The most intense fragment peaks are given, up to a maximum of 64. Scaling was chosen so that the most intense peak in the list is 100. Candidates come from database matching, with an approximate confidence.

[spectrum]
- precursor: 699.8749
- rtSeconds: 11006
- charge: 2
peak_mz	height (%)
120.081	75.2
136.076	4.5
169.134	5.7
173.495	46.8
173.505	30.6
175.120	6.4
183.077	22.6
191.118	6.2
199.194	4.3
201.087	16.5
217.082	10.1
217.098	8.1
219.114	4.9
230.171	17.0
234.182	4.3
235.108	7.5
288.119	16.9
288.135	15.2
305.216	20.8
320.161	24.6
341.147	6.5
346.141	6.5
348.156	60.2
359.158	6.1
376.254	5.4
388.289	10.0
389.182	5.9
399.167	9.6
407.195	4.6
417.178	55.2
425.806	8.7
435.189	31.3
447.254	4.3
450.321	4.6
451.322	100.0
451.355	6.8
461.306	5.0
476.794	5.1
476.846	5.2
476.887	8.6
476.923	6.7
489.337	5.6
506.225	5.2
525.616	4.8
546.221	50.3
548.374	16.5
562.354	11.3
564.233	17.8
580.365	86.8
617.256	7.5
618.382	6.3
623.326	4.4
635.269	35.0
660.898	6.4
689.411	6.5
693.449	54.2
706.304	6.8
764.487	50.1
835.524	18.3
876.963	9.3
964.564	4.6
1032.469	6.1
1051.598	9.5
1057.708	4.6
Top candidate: (ac)-SAFSEAALEK(tmtpro) (confidence 99%)
PTMs: acetylation on the N-terminus and a TMTpro tag on K10
Elemental formula: C56[13C]7H100N12[15N]2O21
Matched intensity: 73%
Backbone bonds with an ion: 8 of 9
Organism: Mus musculus
Measured neutral mass: 1397.735 Da
Assigned peaks:
m/z 451.322: y1
m/z 580.365: y2
m/z 120.081: imm(F)
m/z 348.156: b3
m/z 417.178: b4-18
m/z 693.449: y3
m/z 546.221: b5-18
m/z 764.487: y4
m/z 635.269: b6
m/z 435.189: b4
m/z 320.161: a3
m/z 183.077: b2-18
m/z 305.216: whole tag
m/z 835.524: y5
m/z 564.233: b5
m/z 288.119: int SEA
m/z 201.087: b2
m/z 562.354: y2-18
m/z 217.082: int SE
m/z 1051.598: y7
m/z 217.098: int FS-18
m/z 235.108: int FS
m/z 617.256: b6-18
m/z 706.304: b7
m/z 191.118: int AF-28
m/z 359.158: int SEAA
m/z 219.114: int AF
m/z 407.195: a4
m/z 964.564: y6

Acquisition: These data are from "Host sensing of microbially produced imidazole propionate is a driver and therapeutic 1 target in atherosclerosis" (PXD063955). The sample was prepared from Mus musculus. Cleavage enzyme: trypsin. Mass spectrometer Orbitrap Fusion, fragmentation HCD.